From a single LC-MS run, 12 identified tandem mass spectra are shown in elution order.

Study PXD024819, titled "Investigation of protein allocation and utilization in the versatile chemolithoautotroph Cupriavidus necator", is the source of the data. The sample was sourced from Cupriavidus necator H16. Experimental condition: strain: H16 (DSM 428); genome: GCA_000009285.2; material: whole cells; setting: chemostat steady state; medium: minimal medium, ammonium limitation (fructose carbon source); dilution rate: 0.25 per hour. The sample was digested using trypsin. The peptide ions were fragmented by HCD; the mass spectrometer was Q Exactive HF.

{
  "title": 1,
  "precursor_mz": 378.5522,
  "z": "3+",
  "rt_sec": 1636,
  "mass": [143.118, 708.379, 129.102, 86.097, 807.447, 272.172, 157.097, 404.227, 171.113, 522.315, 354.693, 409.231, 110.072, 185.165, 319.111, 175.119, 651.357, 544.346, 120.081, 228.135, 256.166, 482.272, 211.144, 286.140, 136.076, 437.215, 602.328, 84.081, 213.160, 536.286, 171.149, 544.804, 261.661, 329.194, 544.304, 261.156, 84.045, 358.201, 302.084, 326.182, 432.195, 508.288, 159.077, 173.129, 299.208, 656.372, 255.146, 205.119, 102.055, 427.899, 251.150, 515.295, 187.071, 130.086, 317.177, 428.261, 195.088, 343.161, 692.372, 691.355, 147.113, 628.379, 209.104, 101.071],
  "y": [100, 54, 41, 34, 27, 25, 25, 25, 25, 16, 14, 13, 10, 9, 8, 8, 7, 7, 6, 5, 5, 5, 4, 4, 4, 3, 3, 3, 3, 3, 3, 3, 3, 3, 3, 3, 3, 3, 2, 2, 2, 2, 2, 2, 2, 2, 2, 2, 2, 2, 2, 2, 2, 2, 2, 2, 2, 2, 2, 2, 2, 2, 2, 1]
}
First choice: AVGVVGELHPR
Estimated probability: 99%
Also possible: none
Assignments: 175.119 is y1, 272.172 is y2, 409.231 is y3, 205.119 is y3++, 522.315 is y4, 261.661 is y4++, 651.357 is y5, 326.182 is y5++, 708.379 is y6, 354.693 is y6++, 807.447 is y7, 404.227 is y7++, 482.272 is y9++, 171.113 is b2, 228.135 is b3, 255.146 is y2-NH3, 317.177 is y5-H2O++, 691.355 is y6-NH3, 143.118 is a2, 129.102 is internal VG-CO, 157.097 is internal VG, 159.077 is internal GE-CO, 187.071 is internal GE, 251.150 is internal LH, 256.166 is internal VGV, 286.140 is internal VGE, 437.215 is internal GELH, 84.045 is E-H2O immonium, 86.097 is L/I immonium, 102.055 is E immonium, 110.072 is H immonium

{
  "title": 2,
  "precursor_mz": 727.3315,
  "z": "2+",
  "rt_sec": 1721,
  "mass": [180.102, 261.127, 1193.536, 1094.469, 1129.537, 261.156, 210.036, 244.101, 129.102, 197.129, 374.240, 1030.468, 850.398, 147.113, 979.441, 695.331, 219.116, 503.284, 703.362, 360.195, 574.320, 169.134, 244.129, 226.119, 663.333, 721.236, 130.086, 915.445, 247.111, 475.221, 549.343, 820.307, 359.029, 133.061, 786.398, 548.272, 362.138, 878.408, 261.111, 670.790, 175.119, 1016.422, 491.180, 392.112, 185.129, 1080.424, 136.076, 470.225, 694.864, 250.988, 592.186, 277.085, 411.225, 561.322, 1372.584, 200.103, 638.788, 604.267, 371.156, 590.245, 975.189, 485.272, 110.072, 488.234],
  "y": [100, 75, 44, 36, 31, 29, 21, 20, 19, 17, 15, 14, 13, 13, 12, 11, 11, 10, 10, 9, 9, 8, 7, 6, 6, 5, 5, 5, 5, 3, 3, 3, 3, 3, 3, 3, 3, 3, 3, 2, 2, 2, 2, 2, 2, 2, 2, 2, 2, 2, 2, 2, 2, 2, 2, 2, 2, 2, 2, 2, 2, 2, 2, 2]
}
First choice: LM(ox)VDEM(ox)EAEINK
Estimated probability: 99%
Also possible: none
Assignments: 147.113 is y1, 261.156 is y2, 374.240 is y3, 503.284 is y4, 574.320 is y5, 703.362 is y6, 850.398 is y7, 979.441 is y8, 1094.469 is y9, 1193.536 is y10, 670.790 is y11++, 261.127 is b2, 360.195 is b3, 475.221 is b4, 604.267 is b5, 1080.424 is b9, 129.102 is y1-H2O, 130.086 is y1-NH3, 244.129 is y2-NH3, 485.272 is y4-H2O, 786.398 is y7-CH4SO, 915.445 is y8-CH4SO, 1030.468 is y9-CH4SO, 1129.537 is y10-CH4SO, 638.788 is y11-CH4SO++, 197.129 is b2-CH4SO, 411.225 is b4-CH4SO, 1016.422 is b9-CH4SO, 695.331 is p-CH4SO++, 219.116 is internal M(ox)V-CO, 247.111 is internal M(ox)V, 277.085 is internal EM(ox), 362.138 is internal M(ox)VD, 392.112 is internal DEM(ox), 491.180 is internal M(ox)VDE

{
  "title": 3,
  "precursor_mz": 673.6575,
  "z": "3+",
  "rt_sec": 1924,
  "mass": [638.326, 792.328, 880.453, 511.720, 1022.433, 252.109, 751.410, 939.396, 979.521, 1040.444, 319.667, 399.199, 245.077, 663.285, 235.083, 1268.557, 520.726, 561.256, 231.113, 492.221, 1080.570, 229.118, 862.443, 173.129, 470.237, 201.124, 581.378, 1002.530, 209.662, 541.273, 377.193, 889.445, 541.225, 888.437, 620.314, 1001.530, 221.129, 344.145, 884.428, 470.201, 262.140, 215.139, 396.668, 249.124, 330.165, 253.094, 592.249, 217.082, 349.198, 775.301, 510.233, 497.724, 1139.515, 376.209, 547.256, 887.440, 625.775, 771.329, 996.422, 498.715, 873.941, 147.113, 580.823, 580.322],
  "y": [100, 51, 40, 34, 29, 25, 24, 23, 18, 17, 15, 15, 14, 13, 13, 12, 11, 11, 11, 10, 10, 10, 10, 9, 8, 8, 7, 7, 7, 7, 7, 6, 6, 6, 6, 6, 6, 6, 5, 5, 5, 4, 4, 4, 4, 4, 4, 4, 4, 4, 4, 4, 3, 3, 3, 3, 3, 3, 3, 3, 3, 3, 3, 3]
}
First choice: NHPEGGAEFTVELPAAHDK
Estimated probability: 99%
Also possible: none
Assignments: 147.113 is y1, 262.140 is y2, 399.199 is y3, 470.237 is y4, 541.273 is y5, 638.326 is y6, 319.667 is y6++, 751.410 is y7, 376.209 is y7++, 880.453 is y8, 979.521 is y9, 1080.570 is y10, 884.428 is y17++, 252.109 is b2, 592.249 is b6, 663.285 is b7, 792.328 is b8, 396.668 is b8++, 939.396 is b9, 470.201 is b9++, 1040.444 is b10, 520.726 is b10++, 1139.515 is b11, 1268.557 is b12, 620.314 is y6-H2O, 862.443 is y8-H2O, 235.083 is b2-NH3, 775.301 is b8-NH3, 1022.433 is b10-H2O, 511.720 is b10-H2O++, 561.256 is b11-H2O++, 625.775 is b12-H2O++, 173.129 is internal TV-CO, 201.124 is internal TV, 221.129 is internal FT-CO, 229.118 is internal VE, 231.113 is internal FT-H2O, 249.124 is internal FT, 253.094 is internal HD, 330.165 is internal TVE, 377.193 is internal PAAH, 492.221 is internal PAAHD, 541.225 is internal PEGGAE

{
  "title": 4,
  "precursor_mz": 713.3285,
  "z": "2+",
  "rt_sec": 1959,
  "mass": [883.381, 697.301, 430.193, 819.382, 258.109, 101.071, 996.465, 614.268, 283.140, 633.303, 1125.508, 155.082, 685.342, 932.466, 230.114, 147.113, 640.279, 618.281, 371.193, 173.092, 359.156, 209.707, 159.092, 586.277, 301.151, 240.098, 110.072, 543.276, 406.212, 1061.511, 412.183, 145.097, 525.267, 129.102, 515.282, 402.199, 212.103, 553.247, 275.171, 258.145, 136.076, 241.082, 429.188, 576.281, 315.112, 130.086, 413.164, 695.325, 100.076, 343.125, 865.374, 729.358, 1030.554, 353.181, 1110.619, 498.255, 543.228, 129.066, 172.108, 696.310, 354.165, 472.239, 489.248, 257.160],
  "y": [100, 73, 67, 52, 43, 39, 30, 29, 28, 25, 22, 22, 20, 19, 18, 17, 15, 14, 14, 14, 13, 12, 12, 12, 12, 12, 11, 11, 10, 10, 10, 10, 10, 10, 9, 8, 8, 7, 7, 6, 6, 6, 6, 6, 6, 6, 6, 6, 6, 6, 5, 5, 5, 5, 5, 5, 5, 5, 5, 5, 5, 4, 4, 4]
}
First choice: ATQEIWGSM(ox)MQK
Estimated probability: 95%
Also possible: ATQEIWGSMM(ox)QK - 5%
Assignments, taking the likeliest candidate: 147.113 is y1, 275.171 is y2, 406.212 is y3, 553.247 is y4, 640.279 is y5, 697.301 is y6, 883.381 is y7, 996.465 is y8, 1125.508 is y9, 173.092 is b2, 301.151 is b3, 430.193 is b4, 543.276 is b5, 729.358 is b6, 129.102 is y1-H2O, 130.086 is y1-NH3, 257.160 is y2-H2O, 258.145 is y2-NH3, 489.248 is y4-CH4SO, 576.281 is y5-CH4SO, 633.303 is y6-CH4SO, 819.382 is y7-CH4SO, 865.374 is y7-H2O, 932.466 is y8-CH4SO, 1061.511 is y9-CH4SO, 618.281 is y10-H2O++, 155.082 is b2-H2O, 283.140 is b3-H2O, 412.183 is b4-H2O, 413.164 is b4-NH3, 525.267 is b5-H2O, 145.097 is a2, 402.199 is a4, 515.282 is a5, 212.103 is internal TQ-H2O, 230.114 is internal TQ, 240.098 is internal QE-H2O, 258.109 is internal QE, 353.181 is internal QEI-H2O, 359.156 is internal TQE, 371.193 is internal QEI, 472.239 is internal TQEI, 101.071 is Q immonium, 159.092 is W immonium

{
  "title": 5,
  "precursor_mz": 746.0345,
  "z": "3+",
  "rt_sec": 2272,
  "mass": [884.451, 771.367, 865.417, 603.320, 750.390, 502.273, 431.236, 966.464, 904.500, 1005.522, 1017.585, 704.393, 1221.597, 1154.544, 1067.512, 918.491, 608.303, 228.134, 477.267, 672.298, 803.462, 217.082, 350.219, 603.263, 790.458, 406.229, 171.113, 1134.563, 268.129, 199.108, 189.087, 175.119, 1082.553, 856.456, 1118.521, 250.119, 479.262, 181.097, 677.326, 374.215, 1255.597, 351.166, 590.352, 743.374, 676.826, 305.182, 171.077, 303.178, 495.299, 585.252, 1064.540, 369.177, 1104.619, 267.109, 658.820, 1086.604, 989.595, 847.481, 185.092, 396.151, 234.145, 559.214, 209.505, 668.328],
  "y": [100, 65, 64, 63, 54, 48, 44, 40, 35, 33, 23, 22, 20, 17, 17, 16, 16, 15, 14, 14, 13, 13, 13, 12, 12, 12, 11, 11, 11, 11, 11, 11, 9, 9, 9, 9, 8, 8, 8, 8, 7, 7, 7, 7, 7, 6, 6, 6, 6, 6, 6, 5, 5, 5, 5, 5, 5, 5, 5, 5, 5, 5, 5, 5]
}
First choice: IVHEEYLPTSTTDFTAGAQR
Estimated probability: 99%
Also possible: none
Assignments: 175.119 is y1, 303.178 is y2, 374.215 is y3, 431.236 is y4, 502.273 is y5, 603.320 is y6, 750.390 is y7, 865.417 is y8, 966.464 is y9, 1067.512 is y10, 1154.544 is y11, 1255.597 is y12, 676.826 is y13++, 350.219 is b3, 479.262 is b4, 608.303 is b5, 771.367 is b6, 884.451 is b7, 1082.553 is b9, 1064.540 is b9-H2O, 743.374 is a6, 856.456 is a7, 171.077 is internal TS-H2O, 171.113 is internal PT-CO, 181.097 is internal PT-H2O, 189.087 is internal TS, 199.108 is internal PT, 217.082 is internal TD, 267.109 is internal HE, 396.151 is internal HEE, 559.214 is internal HEEY, 603.263 is internal PTSTTD, 677.326 is y13++ M+1
Probably mixed in: VQIVHGGVGGISESDVNLATASK/3 at m/z 746.73, with 228.134 is b2, 234.145 is y2, 305.182 is y3, 406.229 is y4, 477.267 is y5, 590.352 is y6, 704.393 is y7, 790.458 is b8, 803.462 is y8, 847.481 is b9, 904.500 is b10, 918.491 is y9, 1005.522 is y10, 1017.585 is b11, 1104.619 is b12, 1134.563 is y11, 1221.597 is y12

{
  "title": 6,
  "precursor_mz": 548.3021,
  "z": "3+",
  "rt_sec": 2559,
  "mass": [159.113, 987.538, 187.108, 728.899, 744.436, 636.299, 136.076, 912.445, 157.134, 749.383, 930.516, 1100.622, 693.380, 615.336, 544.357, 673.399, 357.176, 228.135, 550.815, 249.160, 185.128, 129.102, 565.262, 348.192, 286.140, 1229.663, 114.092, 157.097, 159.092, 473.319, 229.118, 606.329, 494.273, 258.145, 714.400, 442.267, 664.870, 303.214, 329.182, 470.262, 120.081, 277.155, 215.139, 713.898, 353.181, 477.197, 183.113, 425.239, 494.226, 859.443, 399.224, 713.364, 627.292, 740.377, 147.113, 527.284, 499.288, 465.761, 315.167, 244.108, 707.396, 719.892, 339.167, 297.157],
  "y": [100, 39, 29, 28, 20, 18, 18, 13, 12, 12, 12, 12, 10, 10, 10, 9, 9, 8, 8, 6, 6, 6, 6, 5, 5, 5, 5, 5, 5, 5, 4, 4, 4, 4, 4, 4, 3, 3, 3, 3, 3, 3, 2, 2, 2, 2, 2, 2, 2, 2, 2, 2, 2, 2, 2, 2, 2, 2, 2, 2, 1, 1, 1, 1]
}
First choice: SVAGVELGWAEAGIRK
Estimated probability: 99%
Also possible: none
Assignments: 147.113 is y1, 303.214 is y2, 473.319 is y4, 544.357 is y5, 673.399 is y6, 744.436 is y7, 930.516 is y8, 465.761 is y8++, 987.538 is y9, 494.273 is y9++, 1100.622 is y10, 550.815 is y10++, 1229.663 is y11, 615.336 is y11++, 664.870 is y12++, 693.380 is y13++, 728.899 is y14++, 187.108 is b2, 258.145 is b3, 315.167 is b4, 129.102 is y1-H2O, 606.329 is y11-H2O++, 719.892 is y14-H2O++, 297.157 is b4-H2O, 740.377 is b15-NH3++, 159.113 is a2, 157.097 is internal GV, 228.135 is internal VAG, 229.118 is internal VE, 244.108 is internal GW, 286.140 is internal GVE, 357.176 is internal AGVE, 399.224 is internal GVEL, 159.092 is W immonium

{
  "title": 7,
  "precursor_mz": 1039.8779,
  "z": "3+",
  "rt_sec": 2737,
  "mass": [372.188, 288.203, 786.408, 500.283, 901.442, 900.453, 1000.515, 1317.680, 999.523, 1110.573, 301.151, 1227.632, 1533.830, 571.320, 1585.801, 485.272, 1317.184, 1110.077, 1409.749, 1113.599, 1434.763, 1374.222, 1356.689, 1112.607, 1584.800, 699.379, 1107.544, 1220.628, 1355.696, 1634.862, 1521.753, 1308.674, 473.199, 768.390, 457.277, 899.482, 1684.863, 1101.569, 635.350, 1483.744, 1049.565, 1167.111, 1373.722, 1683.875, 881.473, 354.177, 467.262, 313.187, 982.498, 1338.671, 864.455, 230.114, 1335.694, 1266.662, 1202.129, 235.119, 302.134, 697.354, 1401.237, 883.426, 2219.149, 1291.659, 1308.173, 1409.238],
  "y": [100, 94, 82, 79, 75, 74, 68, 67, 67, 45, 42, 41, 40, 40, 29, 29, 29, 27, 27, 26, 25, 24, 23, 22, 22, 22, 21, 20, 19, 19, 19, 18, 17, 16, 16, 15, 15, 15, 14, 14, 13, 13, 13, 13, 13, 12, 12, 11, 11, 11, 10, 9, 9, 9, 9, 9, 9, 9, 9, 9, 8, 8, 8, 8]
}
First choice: TAQAITEALPHTTVVTQQDIVNSQAPDLR
Estimated probability: 99%
Also possible: none
Assignments: 288.203 is y2, 500.283 is y4, 571.320 is y5, 699.379 is y6, 900.453 is y8, 999.523 is y9, 1112.607 is y10, 1227.632 is y11, 1355.696 is y12, 1483.744 is y13, 1584.800 is y14, 1683.875 is y15, 2219.149 is y20, 1110.077 is y20++, 1202.129 is y22++, 1266.662 is y23++, 1317.184 is y24++, 1373.722 is y25++, 1409.238 is y26++, 301.151 is b3, 372.188 is b4, 485.272 is b5, 899.482 is b9, 1335.694 is b13, 1434.763 is b14, 1533.830 is b15, 1634.862 is b16, 883.426 is y8-NH3, 982.498 is y9-NH3, 1338.671 is y12-NH3, 1101.569 is y20-NH3++, 1308.173 is y24-H2O++, 1308.674 is y24-NH3++, 354.177 is b4-H2O, 467.262 is b5-H2O, 697.354 is b7-H2O, 768.390 is b8-H2O, 881.473 is b9-H2O, 1317.680 is b13-H2O, 457.277 is a5, 230.114 is internal TQ, 235.119 is internal PH, 302.134 is internal TEA, 313.187 is internal QAI, 473.199 is internal TQQD, 635.350 is internal PHTTVV, 1110.573 is y20++ M+1, 1356.689 is y12 M+1, 1374.222 is y25++ M+1, 1585.801 is y14 M+1

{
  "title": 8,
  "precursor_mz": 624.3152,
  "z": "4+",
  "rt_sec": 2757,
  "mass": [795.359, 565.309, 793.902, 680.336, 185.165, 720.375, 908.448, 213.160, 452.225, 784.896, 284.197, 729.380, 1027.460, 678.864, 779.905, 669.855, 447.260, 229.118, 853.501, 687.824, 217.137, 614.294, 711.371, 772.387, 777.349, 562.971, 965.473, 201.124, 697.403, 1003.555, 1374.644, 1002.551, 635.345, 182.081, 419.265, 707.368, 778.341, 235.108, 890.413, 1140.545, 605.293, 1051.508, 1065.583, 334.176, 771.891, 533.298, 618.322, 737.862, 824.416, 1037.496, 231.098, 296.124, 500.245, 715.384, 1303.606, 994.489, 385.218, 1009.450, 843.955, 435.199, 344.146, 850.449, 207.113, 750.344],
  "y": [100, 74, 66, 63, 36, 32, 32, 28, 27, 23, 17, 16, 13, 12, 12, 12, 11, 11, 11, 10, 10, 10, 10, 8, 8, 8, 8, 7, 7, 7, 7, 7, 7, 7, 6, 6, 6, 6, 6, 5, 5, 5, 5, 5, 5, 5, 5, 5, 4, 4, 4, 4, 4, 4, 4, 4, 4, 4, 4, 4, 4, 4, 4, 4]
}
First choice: IVAYLHRPDFGSTELDDLRNY
Estimated probability: 99%
Also possible: none
Assignments: 182.081 is y1, 296.124 is y2, 452.225 is y3, 565.309 is y4, 680.336 is y5, 795.359 is y6, 908.448 is y7, 1037.496 is y8, 213.160 is b2, 284.197 is b3, 447.260 is b4, 697.403 is b6, 853.501 is b7, 1065.583 is b9, 533.298 is b9++, 635.345 is b11++, 678.864 is b12++, 729.380 is b13++, 793.902 is b14++, 850.449 is b15++, 965.473 is b17++, 435.199 is y3-NH3, 777.349 is y6-H2O, 778.341 is y6-NH3, 890.413 is y15-H2O++, 669.855 is b12-H2O++, 720.375 is b13-H2O++, 784.896 is b14-H2O++, 185.165 is a2, 419.265 is a4, 201.124 is internal LD-CO, 207.113 is internal AY-CO, 229.118 is internal LD, 231.098 is internal TE, 235.108 is internal AY, 334.176 is internal VAY, 344.146 is internal LDD, 385.218 is internal DLR, 500.245 is internal DDLR

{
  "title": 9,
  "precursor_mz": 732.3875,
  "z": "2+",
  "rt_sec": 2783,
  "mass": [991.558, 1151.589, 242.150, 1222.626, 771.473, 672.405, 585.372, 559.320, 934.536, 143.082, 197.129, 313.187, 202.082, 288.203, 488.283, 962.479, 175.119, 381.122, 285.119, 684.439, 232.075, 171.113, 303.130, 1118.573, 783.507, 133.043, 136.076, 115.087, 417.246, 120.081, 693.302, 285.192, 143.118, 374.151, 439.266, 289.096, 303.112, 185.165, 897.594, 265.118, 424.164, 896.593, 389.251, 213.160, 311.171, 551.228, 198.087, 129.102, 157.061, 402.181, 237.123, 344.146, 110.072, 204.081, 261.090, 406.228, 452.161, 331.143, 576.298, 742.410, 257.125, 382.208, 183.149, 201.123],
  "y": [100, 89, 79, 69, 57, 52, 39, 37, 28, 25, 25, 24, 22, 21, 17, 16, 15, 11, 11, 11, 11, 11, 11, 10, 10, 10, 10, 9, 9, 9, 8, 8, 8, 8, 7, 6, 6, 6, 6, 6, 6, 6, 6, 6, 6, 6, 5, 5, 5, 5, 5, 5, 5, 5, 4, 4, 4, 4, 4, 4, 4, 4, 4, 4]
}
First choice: AAVAC(cam)GYVLAAELR
Estimated probability: 99%
Also possible: none
Assignments: 175.119 is y1, 288.203 is y2, 417.246 is y3, 488.283 is y4, 559.320 is y5, 672.405 is y6, 771.473 is y7, 934.536 is y8, 991.558 is y9, 1151.589 is y10, 576.298 is y10++, 1222.626 is y11, 143.082 is b2, 242.150 is b3, 313.187 is b4, 693.302 is b7, 115.087 is a2, 285.192 is a4, 143.118 is internal AV-CO, 171.113 is internal AV, 185.165 is internal VL-CO, 204.081 is internal AC(cam)-CO, 213.160 is internal VL, 232.075 is internal AC(cam), 289.096 is internal AC(cam)G, 331.143 is internal VAC(cam), 381.122 is internal C(cam)GY, 402.181 is internal AVAC(cam), 452.161 is internal AC(cam)GY, 133.043 is C(cam) immonium, 136.076 is Y immonium

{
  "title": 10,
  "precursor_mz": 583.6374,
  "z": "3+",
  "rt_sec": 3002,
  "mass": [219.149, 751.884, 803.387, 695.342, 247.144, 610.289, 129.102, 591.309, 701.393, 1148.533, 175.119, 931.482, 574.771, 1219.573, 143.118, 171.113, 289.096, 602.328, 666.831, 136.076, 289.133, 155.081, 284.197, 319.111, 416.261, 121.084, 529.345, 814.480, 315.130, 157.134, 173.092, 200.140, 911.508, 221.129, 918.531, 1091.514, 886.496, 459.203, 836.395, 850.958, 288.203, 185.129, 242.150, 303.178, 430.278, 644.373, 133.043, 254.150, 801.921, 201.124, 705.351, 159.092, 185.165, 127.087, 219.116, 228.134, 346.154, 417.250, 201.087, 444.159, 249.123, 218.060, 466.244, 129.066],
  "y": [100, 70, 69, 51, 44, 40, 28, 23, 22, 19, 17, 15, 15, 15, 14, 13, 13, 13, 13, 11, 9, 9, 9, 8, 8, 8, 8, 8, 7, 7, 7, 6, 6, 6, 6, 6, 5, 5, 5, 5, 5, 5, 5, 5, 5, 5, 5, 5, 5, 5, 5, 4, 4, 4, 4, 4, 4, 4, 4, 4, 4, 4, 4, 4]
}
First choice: FVLGIAGC(cam)KPDWVMR
Estimated probability: 99%
Also possible: none
Assignments: 175.119 is y1, 591.309 is y4, 803.387 is y6, 931.482 is y7, 466.244 is y7++, 1091.514 is y8, 1148.533 is y9, 574.771 is y9++, 1219.573 is y10, 610.289 is y10++, 666.831 is y11++, 695.342 is y12++, 751.884 is y13++, 247.144 is b2, 417.250 is b4, 289.133 is y2-NH3, 219.149 is a2, 129.066 is internal AG, 143.118 is internal LG-CO, 157.134 is internal IA-CO, 171.113 is internal LG, 185.129 is internal IA, 218.060 is internal GC(cam), 242.150 is internal GIA, 284.197 is internal LGI, 289.096 is internal AGC(cam), 346.154 is internal GC(cam)K, 133.043 is C(cam) immonium, 159.092 is W immonium

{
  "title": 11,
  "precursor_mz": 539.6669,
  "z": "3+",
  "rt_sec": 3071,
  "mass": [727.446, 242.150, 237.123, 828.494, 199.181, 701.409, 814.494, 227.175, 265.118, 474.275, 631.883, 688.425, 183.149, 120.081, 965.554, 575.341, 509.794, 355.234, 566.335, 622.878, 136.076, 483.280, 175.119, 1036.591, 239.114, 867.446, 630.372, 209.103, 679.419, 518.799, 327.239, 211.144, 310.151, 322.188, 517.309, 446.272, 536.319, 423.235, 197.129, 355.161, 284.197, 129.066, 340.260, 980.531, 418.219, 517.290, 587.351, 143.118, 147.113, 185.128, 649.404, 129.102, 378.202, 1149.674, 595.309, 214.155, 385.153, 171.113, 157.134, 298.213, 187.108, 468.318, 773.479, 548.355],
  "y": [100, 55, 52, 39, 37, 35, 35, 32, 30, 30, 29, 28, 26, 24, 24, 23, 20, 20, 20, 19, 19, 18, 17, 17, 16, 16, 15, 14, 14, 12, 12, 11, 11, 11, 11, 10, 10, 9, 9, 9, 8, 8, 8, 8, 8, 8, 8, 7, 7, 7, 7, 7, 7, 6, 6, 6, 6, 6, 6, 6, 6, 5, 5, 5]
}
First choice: AGILIIAHTPLASALR
Estimated probability: 99%
Also possible: none
Assignments: 175.119 is y1, 446.272 is y4, 517.309 is y5, 727.446 is y7, 828.494 is y8, 965.554 is y9, 483.280 is y9++, 1036.591 is y10, 518.799 is y10++, 1149.674 is y11, 575.341 is y11++, 631.883 is y12++, 688.425 is y13++, 773.479 is y15++, 129.066 is b2, 242.150 is b3, 355.234 is b4, 468.318 is b5, 474.275 is y9-H2O++, 509.794 is y10-H2O++, 566.335 is y11-H2O++, 622.878 is y12-H2O++, 679.419 is y13-H2O++, 214.155 is a3, 327.239 is a4, 143.118 is internal GI-CO, 157.134 is internal IA-CO, 171.113 is internal GI, 183.149 is internal PL-CO, 185.128 is internal IA, 199.181 is internal IL-CO, 209.103 is internal AH, 211.144 is internal PL, 227.175 is internal IL, 239.114 is internal HT, 284.197 is internal GIL, 298.213 is internal IIA, 310.151 is internal AHT, 322.188 is internal IAH, 340.260 is internal ILI, 423.235 is internal IAHT

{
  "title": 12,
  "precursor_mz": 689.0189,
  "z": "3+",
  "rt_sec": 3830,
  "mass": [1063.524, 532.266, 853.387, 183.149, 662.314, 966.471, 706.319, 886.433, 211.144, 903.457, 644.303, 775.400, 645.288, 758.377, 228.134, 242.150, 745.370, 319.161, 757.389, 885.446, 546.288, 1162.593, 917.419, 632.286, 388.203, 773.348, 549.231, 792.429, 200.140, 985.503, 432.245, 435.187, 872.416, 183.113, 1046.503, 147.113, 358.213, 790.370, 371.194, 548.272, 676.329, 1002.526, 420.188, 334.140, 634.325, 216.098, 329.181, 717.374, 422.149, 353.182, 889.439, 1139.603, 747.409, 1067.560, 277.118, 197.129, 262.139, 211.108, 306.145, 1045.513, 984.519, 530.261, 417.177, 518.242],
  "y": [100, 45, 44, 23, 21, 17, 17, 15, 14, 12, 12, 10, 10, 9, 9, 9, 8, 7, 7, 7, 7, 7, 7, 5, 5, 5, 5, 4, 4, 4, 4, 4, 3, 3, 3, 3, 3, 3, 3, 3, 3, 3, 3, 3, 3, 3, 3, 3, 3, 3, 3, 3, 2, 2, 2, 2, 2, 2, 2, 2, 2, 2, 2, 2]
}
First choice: INTGFELQVPLFC(cam)NIGDK
Estimated probability: 99%
Also possible: none
Assignments: 147.113 is y1, 262.139 is y2, 319.161 is y3, 432.245 is y4, 546.288 is y5, 706.319 is y6, 853.387 is y7, 966.471 is y8, 1063.524 is y9, 532.266 is y9++, 1162.593 is y10, 228.134 is b2, 329.181 is b3, 662.314 is b6, 775.400 is b7, 903.457 is b8, 1002.526 is b9, 1045.513 is y9-H2O, 1046.503 is y9-NH3, 211.108 is b2-NH3, 644.303 is b6-H2O, 645.288 is b6-NH3, 757.389 is b7-H2O, 758.377 is b7-NH3, 885.446 is b8-H2O, 886.433 is b8-NH3, 984.519 is b9-H2O, 985.503 is b9-NH3, 200.140 is a2, 747.409 is a7, 183.149 is internal PL-CO, 197.129 is internal VP, 211.144 is internal PL, 216.098 is internal NT, 242.150 is internal LQ, 277.118 is internal FE, 306.145 is internal TGF, 334.140 is internal GFE, 353.182 is internal ELQ-H2O, 358.213 is internal PLF, 371.194 is internal ELQ, 420.188 is internal NTGF, 422.149 is internal FC(cam)N, 435.187 is internal TGFE, 518.242 is internal PLFC(cam), 632.286 is internal PLFC(cam)N, 745.370 is internal PLFC(cam)NI